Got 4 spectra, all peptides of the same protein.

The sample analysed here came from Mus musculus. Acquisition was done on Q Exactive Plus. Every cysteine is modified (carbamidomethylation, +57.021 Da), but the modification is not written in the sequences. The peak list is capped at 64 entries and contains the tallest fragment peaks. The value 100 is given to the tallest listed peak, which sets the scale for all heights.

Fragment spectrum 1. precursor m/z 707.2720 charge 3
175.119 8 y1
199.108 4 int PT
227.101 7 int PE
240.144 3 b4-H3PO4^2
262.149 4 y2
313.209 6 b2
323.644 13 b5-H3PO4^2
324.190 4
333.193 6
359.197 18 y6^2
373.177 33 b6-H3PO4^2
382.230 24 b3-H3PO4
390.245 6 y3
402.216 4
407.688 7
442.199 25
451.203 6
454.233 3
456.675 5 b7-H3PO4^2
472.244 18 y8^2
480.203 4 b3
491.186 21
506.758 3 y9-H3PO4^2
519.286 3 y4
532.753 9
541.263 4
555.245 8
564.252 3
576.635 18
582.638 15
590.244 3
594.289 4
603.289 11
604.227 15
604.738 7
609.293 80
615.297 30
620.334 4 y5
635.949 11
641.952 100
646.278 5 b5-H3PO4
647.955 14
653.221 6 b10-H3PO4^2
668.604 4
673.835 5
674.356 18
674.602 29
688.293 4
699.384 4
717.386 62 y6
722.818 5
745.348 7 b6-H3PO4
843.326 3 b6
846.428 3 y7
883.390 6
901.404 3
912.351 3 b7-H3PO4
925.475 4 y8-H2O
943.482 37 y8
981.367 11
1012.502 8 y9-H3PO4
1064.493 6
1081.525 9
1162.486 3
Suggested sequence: RRS[Phospho]PS[Phospho]VS[Phospho]S[Phospho]PEPTEKSR
Estimated confidence: 0.99

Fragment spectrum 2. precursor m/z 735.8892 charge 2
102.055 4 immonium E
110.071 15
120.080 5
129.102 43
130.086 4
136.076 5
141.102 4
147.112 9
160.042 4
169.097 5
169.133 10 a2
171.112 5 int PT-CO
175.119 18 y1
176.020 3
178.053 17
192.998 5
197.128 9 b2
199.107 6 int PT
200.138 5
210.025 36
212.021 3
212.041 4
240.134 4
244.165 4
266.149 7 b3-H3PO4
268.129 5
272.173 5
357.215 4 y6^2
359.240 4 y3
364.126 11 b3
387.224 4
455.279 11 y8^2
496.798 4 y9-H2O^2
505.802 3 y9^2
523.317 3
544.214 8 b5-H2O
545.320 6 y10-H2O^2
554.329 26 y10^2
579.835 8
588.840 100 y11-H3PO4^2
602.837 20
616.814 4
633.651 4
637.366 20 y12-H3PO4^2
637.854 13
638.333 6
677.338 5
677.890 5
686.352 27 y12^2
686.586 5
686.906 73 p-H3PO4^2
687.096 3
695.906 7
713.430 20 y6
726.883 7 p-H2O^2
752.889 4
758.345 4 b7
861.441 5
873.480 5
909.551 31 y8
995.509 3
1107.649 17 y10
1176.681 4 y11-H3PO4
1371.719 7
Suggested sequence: VPS[Phospho]PTPVPKEAIR
Estimated confidence: 0.99

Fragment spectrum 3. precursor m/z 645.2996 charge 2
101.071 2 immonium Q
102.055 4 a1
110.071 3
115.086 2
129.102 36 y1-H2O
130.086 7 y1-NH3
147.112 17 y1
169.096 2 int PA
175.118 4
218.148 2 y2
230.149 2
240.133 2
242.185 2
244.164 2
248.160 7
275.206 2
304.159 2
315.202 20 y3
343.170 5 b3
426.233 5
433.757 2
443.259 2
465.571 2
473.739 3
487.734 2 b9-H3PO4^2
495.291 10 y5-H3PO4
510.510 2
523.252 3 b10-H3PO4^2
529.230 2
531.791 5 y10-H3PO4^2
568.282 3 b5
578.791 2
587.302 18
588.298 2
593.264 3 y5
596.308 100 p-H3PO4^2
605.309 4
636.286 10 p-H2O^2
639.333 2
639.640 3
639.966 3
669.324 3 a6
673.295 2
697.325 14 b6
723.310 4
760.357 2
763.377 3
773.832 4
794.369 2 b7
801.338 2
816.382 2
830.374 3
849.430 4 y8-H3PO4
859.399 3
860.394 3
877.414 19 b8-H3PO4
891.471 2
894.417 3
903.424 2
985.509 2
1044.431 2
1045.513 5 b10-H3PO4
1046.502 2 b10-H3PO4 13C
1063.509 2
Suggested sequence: EGRPQEPT[Phospho]PAK
Estimated confidence: 0.99

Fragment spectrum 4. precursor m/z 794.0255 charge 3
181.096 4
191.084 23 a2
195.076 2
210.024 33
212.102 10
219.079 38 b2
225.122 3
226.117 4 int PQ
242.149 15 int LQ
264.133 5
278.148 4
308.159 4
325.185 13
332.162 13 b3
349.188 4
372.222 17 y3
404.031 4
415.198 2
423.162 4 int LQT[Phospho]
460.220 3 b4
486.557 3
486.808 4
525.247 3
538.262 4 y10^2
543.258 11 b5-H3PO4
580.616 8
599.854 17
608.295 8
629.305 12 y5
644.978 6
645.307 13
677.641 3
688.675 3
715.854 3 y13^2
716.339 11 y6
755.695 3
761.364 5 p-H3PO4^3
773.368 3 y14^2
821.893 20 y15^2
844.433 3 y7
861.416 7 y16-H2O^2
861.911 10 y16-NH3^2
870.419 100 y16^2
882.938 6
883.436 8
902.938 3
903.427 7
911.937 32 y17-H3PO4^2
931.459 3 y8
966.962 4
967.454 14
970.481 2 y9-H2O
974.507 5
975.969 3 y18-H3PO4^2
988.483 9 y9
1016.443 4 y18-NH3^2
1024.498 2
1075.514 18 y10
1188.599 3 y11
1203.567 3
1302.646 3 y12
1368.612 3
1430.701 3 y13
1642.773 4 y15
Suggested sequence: SMLQT[Phospho]PPDQNLSGSKSPCPQK
Estimated confidence: 0.99

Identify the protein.
Serine/arginine repetitive matrix protein 2 (Srrm2, Q8BTI8).